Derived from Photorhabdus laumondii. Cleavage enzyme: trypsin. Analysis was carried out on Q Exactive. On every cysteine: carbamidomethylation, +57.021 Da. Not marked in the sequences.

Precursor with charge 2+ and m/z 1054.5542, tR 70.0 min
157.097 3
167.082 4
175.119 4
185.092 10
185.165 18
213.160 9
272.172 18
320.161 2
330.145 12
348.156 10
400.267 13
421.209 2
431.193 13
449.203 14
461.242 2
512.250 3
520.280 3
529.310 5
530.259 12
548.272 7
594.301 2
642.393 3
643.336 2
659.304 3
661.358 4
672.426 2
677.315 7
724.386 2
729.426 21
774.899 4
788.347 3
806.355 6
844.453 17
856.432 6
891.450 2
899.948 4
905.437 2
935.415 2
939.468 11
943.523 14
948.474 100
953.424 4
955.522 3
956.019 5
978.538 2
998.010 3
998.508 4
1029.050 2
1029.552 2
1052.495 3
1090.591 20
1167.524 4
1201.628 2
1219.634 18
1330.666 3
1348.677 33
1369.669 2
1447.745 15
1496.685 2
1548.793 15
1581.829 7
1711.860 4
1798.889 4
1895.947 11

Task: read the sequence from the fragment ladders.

Charge 2+ and m/z 1054.5542 put the neutral mass of the precursor at 2107.094 Da.

y ions: C-terminus first, starting mass water plus a proton (19.018):
y1 175.119: +156.101 = R
y2 272.172: +97.053 = P
y3 400.267: +128.095 = K
y4 529.310: +129.043 = E
y5 642.393: +113.083 = L/I
y6 729.426: +87.033 = S
y7 844.453: +115.027 = D
y8 943.523: +99.070 = V
y9 1090.591: +147.068 = F
y10 1219.634: +129.043 = E
y11 1348.677: +129.043 = E
y12 1447.745: +99.068 = V
y13 1548.793: +101.048 = T
y14 1711.860: +163.067 = Y
y15 1798.889: +87.029 = S
y16 1895.947: +97.058 = P
Subtract the last y ion from the whole peptide (MH+): 212.15 = a gap that could be L/I + V

We read the b series from the N-terminus, starting from a proton (1.007):
b2 213.160: +212.153 = a gap that could be L/I + V
b? 661.358: +448.198 = a stretch that the mass alone does not identify

So far the sequence reads [212.153 Da]PSYTVEEFVDSLEKPR, with masses in place of the unread parts. Mass does not tell L from I, so L stands for either.

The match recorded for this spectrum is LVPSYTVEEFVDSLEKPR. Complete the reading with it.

212.153 Da is LV, whose residues add up to 212.152.
Peptide mass: 2107.084 Da (calculated).

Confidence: almost certain
Identified fragments: int(PS-CO) = 157.097, int(PS-H2O) = 167.082, y1 = 175.119, int(PS) = 185.092, a2 = 185.165, b2 = 213.160, y2 = 272.172, int(PSY-H2O) = 330.145, int(PSY) = 348.156, y3 = 400.267, int(PSYT) = 449.203, y4 = 529.310, int(PSYTV) = 548.272, y5 = 642.393, b6 = 661.358, int(PSYTVE) = 677.315, y6 = 729.426, y13++ = 774.899, y7 = 844.453, y14++ = 856.432, y15++ = 899.948, y16-H2O++ = 939.468, y8 = 943.523, y16++ = 948.474, y17++ = 998.010, y17++ 13C = 998.508, y9 = 1090.591, y10-H2O = 1201.628, y10 = 1219.634, y11-H2O = 1330.666, y11 = 1348.677, y12 = 1447.745, y13 = 1548.793, y14 = 1711.860, y15 = 1798.889, y16 = 1895.947